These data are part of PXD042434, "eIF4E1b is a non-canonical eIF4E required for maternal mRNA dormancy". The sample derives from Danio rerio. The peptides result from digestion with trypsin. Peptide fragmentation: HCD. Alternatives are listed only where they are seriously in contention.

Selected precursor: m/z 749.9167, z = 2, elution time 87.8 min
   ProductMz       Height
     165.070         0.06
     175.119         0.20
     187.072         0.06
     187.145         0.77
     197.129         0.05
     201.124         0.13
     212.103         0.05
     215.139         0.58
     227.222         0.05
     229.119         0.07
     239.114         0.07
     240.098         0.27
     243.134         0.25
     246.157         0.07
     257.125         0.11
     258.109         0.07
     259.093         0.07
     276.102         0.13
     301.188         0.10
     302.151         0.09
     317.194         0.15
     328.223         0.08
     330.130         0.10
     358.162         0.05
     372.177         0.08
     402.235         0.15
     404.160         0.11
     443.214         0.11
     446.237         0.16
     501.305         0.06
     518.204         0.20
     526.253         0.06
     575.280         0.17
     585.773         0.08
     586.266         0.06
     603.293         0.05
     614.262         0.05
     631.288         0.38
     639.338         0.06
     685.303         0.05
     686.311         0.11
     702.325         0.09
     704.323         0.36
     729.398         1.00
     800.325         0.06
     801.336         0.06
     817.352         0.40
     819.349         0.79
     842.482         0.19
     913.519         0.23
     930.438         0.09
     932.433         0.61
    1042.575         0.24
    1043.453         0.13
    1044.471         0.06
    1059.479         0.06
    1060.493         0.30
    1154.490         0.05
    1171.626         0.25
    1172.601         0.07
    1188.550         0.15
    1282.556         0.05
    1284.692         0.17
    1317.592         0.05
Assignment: TIIEEAIPMVTGPK
Confidence: near certain
Also possible: none close
Modified residues: none; Calculated monoisotopic mass: 1497.8113 Da; Precursor mass error: +5.1 ppm; Share of listed intensity explained: 34%; Bond coverage: 8 of 13; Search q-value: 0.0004
Ion assignments: 301.188 [y3+] | 402.235 [y4+] | 501.305 [y5+] | 729.398 [y7+] | 842.482 [y8+] | 913.519 [y9+] | 1284.692 [y12+] | 215.139 [b2+] | 328.223 [b3+] | 197.129 [b2-H2O+] | 639.338 [b6-H2O+] | 187.145 [a2+] | 330.130 [int(EEA)] | 372.177 [int(IEE)] | 443.214 [int(IEEA)]